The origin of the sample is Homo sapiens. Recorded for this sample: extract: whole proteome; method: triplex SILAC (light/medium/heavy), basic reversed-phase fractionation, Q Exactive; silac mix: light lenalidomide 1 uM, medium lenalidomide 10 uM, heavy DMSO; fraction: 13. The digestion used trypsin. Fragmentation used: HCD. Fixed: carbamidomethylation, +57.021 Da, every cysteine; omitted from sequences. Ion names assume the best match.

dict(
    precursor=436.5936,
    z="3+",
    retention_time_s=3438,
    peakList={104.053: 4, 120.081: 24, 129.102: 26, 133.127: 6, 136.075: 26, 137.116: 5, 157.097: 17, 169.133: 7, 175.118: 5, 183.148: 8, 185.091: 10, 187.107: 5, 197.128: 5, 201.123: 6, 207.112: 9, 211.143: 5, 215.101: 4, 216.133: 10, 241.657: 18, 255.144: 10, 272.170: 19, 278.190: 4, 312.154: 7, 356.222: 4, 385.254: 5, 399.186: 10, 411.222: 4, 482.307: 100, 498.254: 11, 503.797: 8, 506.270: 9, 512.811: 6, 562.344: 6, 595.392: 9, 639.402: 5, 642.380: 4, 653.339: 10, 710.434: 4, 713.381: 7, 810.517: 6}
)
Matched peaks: 482.307 [y4+], 272.170 [y2+], 241.657 [y4++], 157.097 [a2+], 498.254 [b5+], 185.091 [b2+], 399.186 [b4+], 255.144 [y2-NH3+], 216.133 [internal SK], 595.392 [y5+], 183.148 [internal IP-CO], 169.133 [internal PV-CO], 312.154 [internal PVD], 713.381 [b7+], 562.344 [y10++], 810.517 [y7+], 512.811 [y9++], 175.118 [y1+], 385.254 [y3+], 197.128 [internal PV], 187.107 [internal VS], 211.143 [internal IP], 411.222 [internal PVDV], 215.101 [internal VD]
First choice: SPVDVSKIPLPR, probability 0.99
Mods: none | Formula: C59H102N16O17 | Calculated mass: 1306.7609 Da | Error: -1.5 ppm | Explained intensity: 65%